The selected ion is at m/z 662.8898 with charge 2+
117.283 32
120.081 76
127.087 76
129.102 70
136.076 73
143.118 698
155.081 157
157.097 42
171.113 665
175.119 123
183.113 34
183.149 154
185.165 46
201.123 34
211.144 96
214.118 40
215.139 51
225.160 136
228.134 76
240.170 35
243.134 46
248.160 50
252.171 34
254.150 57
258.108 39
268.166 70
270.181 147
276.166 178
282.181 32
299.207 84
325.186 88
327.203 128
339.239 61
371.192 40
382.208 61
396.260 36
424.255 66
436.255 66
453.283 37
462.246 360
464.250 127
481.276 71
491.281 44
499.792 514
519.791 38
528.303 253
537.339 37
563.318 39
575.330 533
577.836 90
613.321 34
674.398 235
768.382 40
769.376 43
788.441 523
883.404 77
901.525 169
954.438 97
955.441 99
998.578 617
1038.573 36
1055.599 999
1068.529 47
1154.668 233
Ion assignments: y1 = 175.119, y2 = 276.166, y3 = 462.246, y4 = 575.330, y5 = 674.398, y6 = 788.441, y7 = 901.525, y8 = 998.578, y8++ = 499.792, y9 = 1055.599, y9++ = 528.303, y10 = 1154.668, y10++ = 577.836, b2 = 171.113, b3 = 270.181, b4 = 327.203, b5 = 424.255, b6 = 537.339, y8-NH3++ = 491.281, y9-NH3 = 1038.573, y9-NH3++ = 519.791, b3-H2O = 252.171, a2 = 143.118, a4 = 299.207, a5 = 396.260, int. GP-CO = 127.087, int. VG-CO = 129.102, int. GP = 155.081, int. VG = 157.097, int. PL-CO = 183.149, int. PL = 211.144, int. NV = 214.118, int. LN = 228.134, int. VGP = 254.150, int. GPL = 268.166, int. PLN = 325.186, int. GPLN = 382.208
Proposed peptide: GIVGPLNVLWTR
ID confidence: high
Molecular formula: C62H101N17O15
Precursor error: -0.9 ppm
Backbone bonds with an ion: 10 of 11
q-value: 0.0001
Source protein: PROP1-like PPR domain-containing protein (PSYICH_LOCUS3063, A0A9P0CKM2)

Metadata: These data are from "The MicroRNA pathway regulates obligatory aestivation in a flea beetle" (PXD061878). The biological source of the sample is Psylliodes chrysocephalus. Experimental condition: material: whole body, adult females (pool of 4). The proteins underwent trypsin digestion. MS/MS on Q Exactive, fragmentation by HCD.